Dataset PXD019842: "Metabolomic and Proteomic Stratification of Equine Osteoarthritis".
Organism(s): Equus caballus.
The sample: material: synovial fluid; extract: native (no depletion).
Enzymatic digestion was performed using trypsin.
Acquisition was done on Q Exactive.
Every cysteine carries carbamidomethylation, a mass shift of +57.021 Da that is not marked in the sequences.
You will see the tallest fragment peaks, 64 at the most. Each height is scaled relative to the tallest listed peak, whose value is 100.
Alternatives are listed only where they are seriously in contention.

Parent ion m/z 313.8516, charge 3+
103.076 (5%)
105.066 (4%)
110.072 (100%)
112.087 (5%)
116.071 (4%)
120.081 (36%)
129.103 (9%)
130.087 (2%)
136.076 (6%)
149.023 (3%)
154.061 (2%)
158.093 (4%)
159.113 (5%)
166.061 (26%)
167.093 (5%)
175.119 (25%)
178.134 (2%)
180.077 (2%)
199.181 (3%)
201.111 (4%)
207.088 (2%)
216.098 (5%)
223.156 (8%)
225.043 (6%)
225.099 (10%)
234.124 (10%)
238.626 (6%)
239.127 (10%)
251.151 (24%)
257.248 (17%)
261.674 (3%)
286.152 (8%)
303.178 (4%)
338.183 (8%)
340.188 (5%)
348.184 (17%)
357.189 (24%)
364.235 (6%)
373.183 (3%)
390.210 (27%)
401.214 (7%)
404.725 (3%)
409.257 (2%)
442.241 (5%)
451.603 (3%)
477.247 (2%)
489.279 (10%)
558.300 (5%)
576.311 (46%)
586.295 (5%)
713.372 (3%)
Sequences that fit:
* IIHSSVQR (0.95)
PTMs: none
Monoisotopic mass: 938.5298 Da
Error: +3.4 ppm
Share of listed intensity explained: 58%
Source protein: ER membrane protein complex subunit 1 (EMC1, F6U072)
Taxon: Equus caballus
Measured neutral mass: 938.533 Da
Order not fixed by the main ion series: S5-V6
Fragment ions: 110.072 = Imm-H, 112.087 = Imm-R-NH3, 158.093 = y1-NH3, 175.119 = y1, 199.181 = a2, 207.088 = HS-H2O internal, 223.156 = IH-CO internal, 225.099 = HS internal, 251.151 = IH internal, 286.152 = y2-NH3, 303.178 = y2, 338.183 = IHS internal, 348.184 = y6-H2O 2+, 357.189 = y6 2+, 364.235 = b3, 404.725 = y7-H2O 2+, 489.279 = y4, 558.300 = y5-H2O, 576.311 = y5, 713.372 = y6